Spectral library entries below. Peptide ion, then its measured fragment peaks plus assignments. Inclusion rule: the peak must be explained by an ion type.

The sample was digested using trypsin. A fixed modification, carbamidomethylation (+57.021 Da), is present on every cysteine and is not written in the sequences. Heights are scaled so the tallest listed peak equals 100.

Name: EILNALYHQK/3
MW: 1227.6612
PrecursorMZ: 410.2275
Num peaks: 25
86.096 100 imm(L/I)
87.055 2 imm(N)
102.055 4 a1
110.071 6 imm(H)
129.102 9 y1-H2O
130.086 10 y1-NH3
136.076 11 imm(Y)
147.113 10 y1
158.092 8 NA-CO internal
186.087 5 NA internal
215.139 9 a2
225.123 2 b2-H2O
228.134 8 LN internal
257.161 4 y2-H2O
258.145 8 y2-NH3
266.125 3 HQ internal
275.170 4 y2
299.171 5 LNA internal
301.130 4 YH internal
412.229 6 y3
429.189 2 YHQ internal
575.293 10 y4
688.379 6 y5
759.417 5 y6
873.454 3 y7
Chance of being right: 0.99